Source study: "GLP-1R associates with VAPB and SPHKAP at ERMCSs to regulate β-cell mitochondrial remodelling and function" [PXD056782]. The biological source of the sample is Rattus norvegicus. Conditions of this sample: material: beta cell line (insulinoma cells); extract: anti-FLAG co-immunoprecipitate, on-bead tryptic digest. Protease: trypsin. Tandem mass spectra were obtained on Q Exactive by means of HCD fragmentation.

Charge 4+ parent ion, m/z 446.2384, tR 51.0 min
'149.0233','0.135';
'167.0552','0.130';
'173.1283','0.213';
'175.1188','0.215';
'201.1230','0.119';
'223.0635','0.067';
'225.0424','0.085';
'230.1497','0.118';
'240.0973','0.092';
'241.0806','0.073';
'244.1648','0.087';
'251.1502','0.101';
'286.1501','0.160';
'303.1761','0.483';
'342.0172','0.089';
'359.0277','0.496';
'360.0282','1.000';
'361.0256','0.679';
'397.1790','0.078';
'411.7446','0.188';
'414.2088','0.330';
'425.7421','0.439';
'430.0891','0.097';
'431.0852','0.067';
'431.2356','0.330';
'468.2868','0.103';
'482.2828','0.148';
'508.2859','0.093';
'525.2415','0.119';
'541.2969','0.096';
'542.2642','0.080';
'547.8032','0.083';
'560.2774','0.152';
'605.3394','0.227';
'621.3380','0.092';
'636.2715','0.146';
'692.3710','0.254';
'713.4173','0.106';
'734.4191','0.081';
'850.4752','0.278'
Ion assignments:
175.1188	y1
230.1497	b2
286.1501	y2-NH3
303.1761	y2
414.2088	y3-NH3
425.7421	b7^2
431.2356	y3
482.2828	b8^2
542.2642	y4-H2O
547.8032	b9^2
560.2774	y4
713.4173	b6
850.4752	b7
Ranking:
* TKLEQLHIMQEQQR (prob. 99%)
Mods: none
Theoretical neutral mass: 1780.9254 Da
Share of listed intensity explained: 37%
From protein: SCY1-like protein 2 (Scyl2, A0A0G2JVC2)
Precursor neutral mass: 1780.924 Da
Residues whose order the peaks leave open: T1-K2, L3-L6